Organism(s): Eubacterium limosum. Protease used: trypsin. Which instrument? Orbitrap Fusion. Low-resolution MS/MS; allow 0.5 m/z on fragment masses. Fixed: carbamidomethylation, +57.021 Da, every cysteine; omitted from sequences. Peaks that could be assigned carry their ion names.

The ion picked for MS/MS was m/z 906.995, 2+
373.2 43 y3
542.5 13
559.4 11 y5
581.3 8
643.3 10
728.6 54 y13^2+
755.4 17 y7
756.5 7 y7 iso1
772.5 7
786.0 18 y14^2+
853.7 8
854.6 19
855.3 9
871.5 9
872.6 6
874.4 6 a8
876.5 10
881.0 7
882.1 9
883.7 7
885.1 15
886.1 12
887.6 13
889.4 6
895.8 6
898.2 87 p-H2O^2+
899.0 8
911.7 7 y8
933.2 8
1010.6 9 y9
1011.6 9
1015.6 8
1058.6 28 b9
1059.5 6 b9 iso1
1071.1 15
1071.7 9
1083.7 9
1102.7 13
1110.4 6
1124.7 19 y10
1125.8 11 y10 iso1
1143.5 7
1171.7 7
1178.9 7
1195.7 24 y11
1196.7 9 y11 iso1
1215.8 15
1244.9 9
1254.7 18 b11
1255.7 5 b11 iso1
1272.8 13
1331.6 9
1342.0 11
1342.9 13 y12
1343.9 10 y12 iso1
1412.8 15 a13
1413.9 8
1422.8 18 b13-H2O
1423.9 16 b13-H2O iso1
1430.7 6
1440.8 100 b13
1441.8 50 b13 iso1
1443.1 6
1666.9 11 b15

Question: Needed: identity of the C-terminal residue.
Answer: K, lysine.

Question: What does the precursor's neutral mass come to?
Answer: Subtract 1.00728 from the m/z and multiply the result by 2: 1811.975 Da.

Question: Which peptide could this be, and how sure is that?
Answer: ELDLFANVRPVSVPEK, probability 99%

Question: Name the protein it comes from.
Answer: Isocitrate dehydrogenase (B2M23_14810, A0AAC9W3J3), residues 141 to 156 (not unique: other genes encoding it, 2).

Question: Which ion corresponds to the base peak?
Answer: m/z 1440.8 is b13: the first 13 residues (ELDLFANVRPVSV), charge 1+.

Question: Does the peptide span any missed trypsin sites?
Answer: None were missed.

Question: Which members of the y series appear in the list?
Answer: y3, y5, y7, y8, y9, y10, y11, y12, y13 and y14.